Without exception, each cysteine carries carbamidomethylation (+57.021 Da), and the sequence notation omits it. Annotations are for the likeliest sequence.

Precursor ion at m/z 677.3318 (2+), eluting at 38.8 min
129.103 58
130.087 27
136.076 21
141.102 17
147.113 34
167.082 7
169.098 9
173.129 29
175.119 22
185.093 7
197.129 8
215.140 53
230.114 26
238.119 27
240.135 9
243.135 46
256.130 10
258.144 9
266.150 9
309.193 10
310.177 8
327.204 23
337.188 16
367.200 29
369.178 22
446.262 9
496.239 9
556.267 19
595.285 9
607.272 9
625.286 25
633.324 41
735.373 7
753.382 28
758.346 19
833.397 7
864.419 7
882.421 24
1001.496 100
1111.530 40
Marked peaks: y1-H2O at 129.103 | y1-NH3 at 130.087 | immonium Y at 136.076 | y1 at 147.113 | a2 at 215.140 | internal-TQ at 230.114 | internal-EK-H2O at 240.135 | b2 at 243.135 | internal-EK at 258.144 | y2 at 310.177 | y3 at 367.200 | y4 at 496.239 | y9++ at 556.267 | y5-H2O at 607.272 | y5 at 625.286 | y6-H2O at 735.373 | y6 at 753.382 | y7-H2O at 864.419 | y7 at 882.421 | y9 at 1111.530
Possible sequences: {"LETQEKEEGYK": "99%"}
Elemental formula: C58H92N14O23 | Precursor mass error: +2.3 ppm | Protein match: Polypeptide N-acetylgalactosaminyltransferase 6 (GALNT6, Q8NCL4) | Measured neutral mass: 1352.649 Da | Residues the ladder does not order: L1-E2, T3-Q4

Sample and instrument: The biological material was derived from Homo sapiens. Peptides were fragmented with HCD.